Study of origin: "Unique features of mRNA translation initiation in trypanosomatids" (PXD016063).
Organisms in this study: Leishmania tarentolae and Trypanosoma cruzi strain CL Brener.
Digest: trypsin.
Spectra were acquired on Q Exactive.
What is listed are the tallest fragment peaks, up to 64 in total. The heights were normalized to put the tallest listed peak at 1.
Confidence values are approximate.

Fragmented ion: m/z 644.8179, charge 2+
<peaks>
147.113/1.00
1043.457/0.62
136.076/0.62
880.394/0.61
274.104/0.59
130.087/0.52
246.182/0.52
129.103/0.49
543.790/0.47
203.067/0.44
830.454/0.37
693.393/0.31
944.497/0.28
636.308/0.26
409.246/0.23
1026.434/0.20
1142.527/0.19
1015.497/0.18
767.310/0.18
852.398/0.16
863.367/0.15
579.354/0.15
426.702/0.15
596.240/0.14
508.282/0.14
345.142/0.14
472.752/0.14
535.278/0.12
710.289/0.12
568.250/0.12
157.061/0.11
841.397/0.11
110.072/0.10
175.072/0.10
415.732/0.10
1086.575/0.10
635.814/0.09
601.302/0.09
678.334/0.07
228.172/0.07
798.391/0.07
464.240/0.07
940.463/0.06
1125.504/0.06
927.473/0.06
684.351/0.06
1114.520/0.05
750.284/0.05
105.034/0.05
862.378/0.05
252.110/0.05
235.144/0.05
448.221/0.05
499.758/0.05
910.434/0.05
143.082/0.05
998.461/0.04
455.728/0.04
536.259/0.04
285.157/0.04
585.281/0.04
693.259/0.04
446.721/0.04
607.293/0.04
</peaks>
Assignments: 147.113 -> y1 +K; 246.182 -> y2 +V; 409.246 -> y3 +Y; 579.354 -> y5 +GL; 693.393 -> y6 +N; 830.454 -> y7 +H; 415.732 -> y7(2+); 944.497 -> y8 +N; 472.752 -> y8(2+); 1086.575 -> y10 +AA; 543.790 -> y10(2+); 601.302 -> y11(2+) +D; 203.067 -> b2 +SD; 274.104 -> b3 +A; 345.142 -> b4 +A; 596.240 -> b6 +NH; 710.289 -> b7 +N; 767.310 -> b8 +G; 880.394 -> b9 +L; 1043.457 -> b10 +Y; 1142.527 -> b11 +V; 129.103 -> y1-18; 130.087 -> y1-17; 228.172 -> y2-18; 927.473 -> y8-17; 464.240 -> y8-17(2+); 499.758 -> y9-17(2+); 535.278 -> y10-17(2+); 693.259 -> b7-17; 750.284 -> b8-17; 862.378 -> b9-18; 863.367 -> b9-17; 1026.434 -> b10-17; 1125.504 -> b11-17; 175.072 -> a2; 568.250 -> a6; 852.398 -> a9; 635.814 -> precursor-18(2+); 636.308 -> precursor-17(2+); 143.082 -> int. AA; 252.110 -> int. NH; 285.157 -> int. NGL; 448.221 -> int. NGLY; 110.072 -> immonium H; 136.076 -> immonium Y
Peptide: SDAANHNGLYVK (0.99)
Modifications: none; Molecular formula: C55H85N17O19; Theoretical neutral mass: 1287.6208 Da; Bonds covered: 11 of 11; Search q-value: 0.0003; Measured neutral mass: 1287.621 Da